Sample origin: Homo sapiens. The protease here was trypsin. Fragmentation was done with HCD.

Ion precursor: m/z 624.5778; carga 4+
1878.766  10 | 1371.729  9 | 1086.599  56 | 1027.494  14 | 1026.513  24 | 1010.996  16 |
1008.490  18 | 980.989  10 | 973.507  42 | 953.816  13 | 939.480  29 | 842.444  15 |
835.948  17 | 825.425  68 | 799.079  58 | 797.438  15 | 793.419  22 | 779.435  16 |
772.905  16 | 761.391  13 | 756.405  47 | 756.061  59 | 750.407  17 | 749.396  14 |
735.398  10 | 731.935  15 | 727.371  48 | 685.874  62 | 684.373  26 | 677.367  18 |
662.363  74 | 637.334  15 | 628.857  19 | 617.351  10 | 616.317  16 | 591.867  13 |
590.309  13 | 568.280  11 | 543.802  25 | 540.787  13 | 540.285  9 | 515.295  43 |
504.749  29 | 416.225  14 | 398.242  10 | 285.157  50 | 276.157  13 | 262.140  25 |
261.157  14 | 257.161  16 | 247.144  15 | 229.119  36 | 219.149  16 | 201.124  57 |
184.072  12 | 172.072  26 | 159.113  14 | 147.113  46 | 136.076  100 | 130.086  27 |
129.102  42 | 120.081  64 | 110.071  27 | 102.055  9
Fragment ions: {"immonium H": 110.071, "immonium F": 120.081, "y1-H2O": 129.102, "y1-NH3": 130.086, "immonium Y": 136.076, "y1": 147.113, "internal NG": 172.072, "internal DL-CO": 201.124, "internal VF-CO": 219.149, "internal DL": 229.119, "internal VF": 247.144, "y2": 261.157, "y7 3+": 276.157, "internal NGI": 285.157, "internal NGII": 398.242, "b4": 416.225, "b9-H2O 2+": 504.749, "b5": 515.295, "y9 2+": 543.802, "y5": 590.309, "y11 2+": 628.857, "b6": 662.363, "y12-NH3 2+": 677.367, "y12 2+": 685.874, "y6": 727.371, "y13 2+": 735.398, "b7": 825.425, "y15 2+": 835.948, "b8": 939.480, "y8": 973.507, "b9-H2O": 1008.490, "b18 2+": 1010.996, "b9": 1026.513, "y9": 1086.599}
Best hit: STRAVFYNSVNGIIFVHDLTNK (almost certain)
Cleavages seen: 16 of 21
Organism: Homo sapiens
Neutral mass: 2494.282 Da
Order not fixed by the main ion series: S1-A4, G12-I13, L19-T20